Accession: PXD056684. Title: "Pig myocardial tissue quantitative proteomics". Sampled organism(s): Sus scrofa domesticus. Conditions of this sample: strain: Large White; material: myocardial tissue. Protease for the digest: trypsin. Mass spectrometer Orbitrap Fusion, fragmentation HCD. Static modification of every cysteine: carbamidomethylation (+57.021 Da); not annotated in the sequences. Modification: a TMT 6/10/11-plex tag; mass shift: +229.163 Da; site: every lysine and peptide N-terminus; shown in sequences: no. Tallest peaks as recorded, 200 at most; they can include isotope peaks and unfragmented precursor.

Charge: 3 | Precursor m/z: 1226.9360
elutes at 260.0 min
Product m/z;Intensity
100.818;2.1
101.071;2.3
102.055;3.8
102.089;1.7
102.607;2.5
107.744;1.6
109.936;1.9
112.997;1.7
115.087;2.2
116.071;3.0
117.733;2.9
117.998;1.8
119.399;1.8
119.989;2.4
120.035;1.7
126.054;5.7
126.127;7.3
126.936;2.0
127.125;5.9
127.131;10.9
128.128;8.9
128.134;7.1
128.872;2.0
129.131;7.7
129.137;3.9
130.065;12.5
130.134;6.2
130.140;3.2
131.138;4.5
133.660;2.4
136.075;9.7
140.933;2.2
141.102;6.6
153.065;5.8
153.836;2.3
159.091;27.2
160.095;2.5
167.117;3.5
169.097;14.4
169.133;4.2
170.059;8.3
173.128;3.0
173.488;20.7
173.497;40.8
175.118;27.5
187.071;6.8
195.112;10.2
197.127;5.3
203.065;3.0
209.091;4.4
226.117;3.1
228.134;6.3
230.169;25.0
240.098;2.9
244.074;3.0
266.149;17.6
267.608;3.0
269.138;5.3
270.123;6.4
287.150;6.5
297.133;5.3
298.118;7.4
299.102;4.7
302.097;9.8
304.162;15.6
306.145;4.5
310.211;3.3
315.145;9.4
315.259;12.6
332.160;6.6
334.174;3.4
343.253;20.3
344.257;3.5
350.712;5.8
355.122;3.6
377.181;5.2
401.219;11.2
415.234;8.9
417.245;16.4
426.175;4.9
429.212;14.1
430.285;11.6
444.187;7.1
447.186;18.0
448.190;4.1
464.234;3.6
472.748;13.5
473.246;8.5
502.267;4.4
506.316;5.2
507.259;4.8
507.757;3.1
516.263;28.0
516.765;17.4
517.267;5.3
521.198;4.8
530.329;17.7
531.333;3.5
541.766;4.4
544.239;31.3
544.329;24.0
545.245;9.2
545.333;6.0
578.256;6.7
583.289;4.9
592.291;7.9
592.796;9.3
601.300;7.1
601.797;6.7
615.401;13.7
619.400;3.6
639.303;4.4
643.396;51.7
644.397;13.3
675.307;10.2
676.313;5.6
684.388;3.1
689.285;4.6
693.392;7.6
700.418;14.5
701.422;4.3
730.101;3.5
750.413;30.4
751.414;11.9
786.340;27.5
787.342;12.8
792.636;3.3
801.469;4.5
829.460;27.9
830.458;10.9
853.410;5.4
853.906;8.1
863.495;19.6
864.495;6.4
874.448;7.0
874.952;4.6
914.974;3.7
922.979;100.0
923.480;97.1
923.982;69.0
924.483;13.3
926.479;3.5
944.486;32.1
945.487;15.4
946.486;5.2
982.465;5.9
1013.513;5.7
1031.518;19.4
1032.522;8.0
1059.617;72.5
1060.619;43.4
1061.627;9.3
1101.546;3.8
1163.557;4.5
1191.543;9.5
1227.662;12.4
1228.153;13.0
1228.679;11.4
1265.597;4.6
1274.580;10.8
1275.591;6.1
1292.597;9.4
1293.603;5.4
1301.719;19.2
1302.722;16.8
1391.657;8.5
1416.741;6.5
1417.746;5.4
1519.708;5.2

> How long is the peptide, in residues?
Residue count: 31.

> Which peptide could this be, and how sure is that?
ISNVGEDSCTVQWEPPAYDGGQPVLGYILER (prob. 99%)

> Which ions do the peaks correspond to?
- Imm-Q, 101.07
- Imm-E, 102.06
- reporter ion, 126.13
- reporter ion, 127.13
- reporter ion, 127.13
- reporter ion, 128.13
- reporter ion, 128.13
- reporter ion, 129.13
- reporter ion, 129.14
- reporter ion, 130.13
- reporter ion, 130.14
- reporter ion, 131.14
- Imm-Y, 136.08
- internal PA-CO, 141.10
- Imm-W, 159.09
- Imm-W+i, 160.10
- internal PP-CO, 167.12
- internal PA, 169.10
- internal PV-CO, 169.13
- y1, 175.12
- internal GE, 187.07
- internal PP, 195.11
- internal PV, 197.13
- internal DS, 203.07
- internal QP, 226.12
- internal VQ, 228.13
- whole tag, 230.17
- internal PPA, 266.15
- internal QW-CO, 287.15
- internal GED, 302.10
- y2, 304.16
- internal PVL, 310.21
- internal QW, 315.15
- a1, 315.26
- internal PAY, 332.16
- internal LGY, 334.17
- b1, 343.25
- b1+i, 344.26
- y3, 417.25
- internal QWE-H2O, 426.18
- internal PPAY, 429.21
- b2, 430.29
- internal QWE, 444.19
- internal PAYD, 447.19
- internal PAYD+i, 448.19
- y4, 530.33
- y4+i, 531.33
- internal PPAYD, 544.24
- b3, 544.33
- internal PPAYD+i, 545.25
- b3+i, 545.33
- a4, 615.40
- b4, 643.40
- b4+i, 644.40
- y5, 693.39
- b5, 700.42
- b5+i, 701.42
- y6, 750.41
- y6+i, 751.41
- a6, 801.47
- b6, 829.46
- b6+i, 830.46
- y7, 863.50
- y7+i, 864.50
- y16²⁺, 874.45
- y16²⁺+i, 874.95
- y17²⁺, 922.98
- y17²⁺+i, 923.48
- y17²⁺+2i, 923.98
- y17²⁺+3i, 924.48
- b7-H2O, 926.48
- b7, 944.49
- b7+i, 945.49
- b7+2i, 946.49
- b8-H2O, 1013.51
- b8, 1031.52
- b8+i, 1032.52
- y9, 1059.62
- y9+i, 1060.62
- y9+2i, 1061.63
- a9, 1163.56
- b9, 1191.54
- b10-H2O, 1274.58
- b10-H2O+i, 1275.59
- b10, 1292.60
- b10+i, 1293.60
- y12, 1301.72
- y12+i, 1302.72
- b11, 1391.66
- y13, 1416.74
- y13+i, 1417.75

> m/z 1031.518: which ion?
The peak at m/z 1031.518 is the ion b8, which here means the first 8 residues (ISNVGEDS), charge 1+.